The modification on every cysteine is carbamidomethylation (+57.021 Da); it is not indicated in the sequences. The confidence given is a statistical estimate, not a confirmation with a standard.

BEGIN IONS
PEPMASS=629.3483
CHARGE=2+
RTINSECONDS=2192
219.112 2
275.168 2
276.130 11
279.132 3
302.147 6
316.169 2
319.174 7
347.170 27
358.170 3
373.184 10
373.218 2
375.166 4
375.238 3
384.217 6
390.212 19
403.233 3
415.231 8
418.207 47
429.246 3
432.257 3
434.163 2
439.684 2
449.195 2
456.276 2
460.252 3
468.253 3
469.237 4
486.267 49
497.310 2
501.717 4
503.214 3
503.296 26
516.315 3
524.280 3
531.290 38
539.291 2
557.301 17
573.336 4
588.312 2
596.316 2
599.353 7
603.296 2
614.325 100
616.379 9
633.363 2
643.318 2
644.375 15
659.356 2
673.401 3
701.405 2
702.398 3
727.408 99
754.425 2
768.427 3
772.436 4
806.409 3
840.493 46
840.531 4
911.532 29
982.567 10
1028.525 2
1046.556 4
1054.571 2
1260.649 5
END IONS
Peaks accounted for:
ion	m/z
y(3)+	275.168
y(5)+	486.267
y(6)+	557.301
y(7)+	614.325
y(8)+	727.408
y(9)+	840.493
y(10)+	911.532
y(10)++	456.276
y(11)+	982.567
b(3)+	276.130
b(4)+	347.170
b(5)+	418.207
b(6)+	531.290
b(7)+	644.375
b(8)+	701.405
b(9)+	772.436
b(12)+	1054.571
y(5)-NH3+	469.237
b(9)-H2O+	754.425
a(4)+	319.174
a(5)+	390.212
a(6)+	503.296
a(7)+	616.379
a(8)+	673.401
int FA	219.112
int FAAI	403.233
Top hit: AGFAAIIGAPNAGK (prob. 0.99)
PTMs: none; Elemental formula: C57H92N16O16; Precursor error: -4.5 ppm; Cleavages seen: 9 of 13; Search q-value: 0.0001; Neutral mass: 1256.682 Da

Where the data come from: The biological source of the sample is Caulobacter vibrioides NA1000. Sample details: strain: NA1000; medium: PYE. The sample was digested using trypsin. Analysis was carried out on timsTOF Pro.